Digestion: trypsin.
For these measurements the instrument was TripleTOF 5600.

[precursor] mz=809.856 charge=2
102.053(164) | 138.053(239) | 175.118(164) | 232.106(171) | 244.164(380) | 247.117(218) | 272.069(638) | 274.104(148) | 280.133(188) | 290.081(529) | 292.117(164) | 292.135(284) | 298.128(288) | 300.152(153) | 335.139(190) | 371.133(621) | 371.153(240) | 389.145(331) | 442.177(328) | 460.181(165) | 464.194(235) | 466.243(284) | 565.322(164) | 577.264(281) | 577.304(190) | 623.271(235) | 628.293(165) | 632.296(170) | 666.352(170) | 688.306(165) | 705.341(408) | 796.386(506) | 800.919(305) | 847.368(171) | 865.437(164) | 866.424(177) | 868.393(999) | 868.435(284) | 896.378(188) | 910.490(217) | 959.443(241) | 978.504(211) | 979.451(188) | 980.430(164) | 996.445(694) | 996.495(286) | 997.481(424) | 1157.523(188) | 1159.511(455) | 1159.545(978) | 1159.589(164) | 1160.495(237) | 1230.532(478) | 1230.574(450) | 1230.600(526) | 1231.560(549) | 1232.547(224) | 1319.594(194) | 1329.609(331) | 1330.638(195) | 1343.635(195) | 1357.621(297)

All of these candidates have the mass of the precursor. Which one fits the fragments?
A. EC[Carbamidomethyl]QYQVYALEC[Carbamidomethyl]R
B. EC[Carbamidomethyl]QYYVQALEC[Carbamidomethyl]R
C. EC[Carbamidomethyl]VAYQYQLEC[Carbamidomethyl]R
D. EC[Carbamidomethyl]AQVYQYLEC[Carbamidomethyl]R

C
Matched b and y ions stand at 4 for A, 4 for B, 11 for C and 5 for D.

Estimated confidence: very strong, 99%
Fragment annotation: 175.118 (y1) | 464.194 (y3) | 577.264 (y4) | 705.341 (y5) | 868.393 (y6) | 996.445 (y7) | 1159.511 (y8) | 1230.574 (y9) | 1329.609 (y10) | 290.081 (b2) | 389.145 (b3) | 460.181 (b4) | 688.306 (y5-NH3) | 272.069 (b2-H2O) | 371.133 (b3-H2O) | 442.177 (b4-H2O) | 896.378 (b7-H2O) | 102.053 (a1)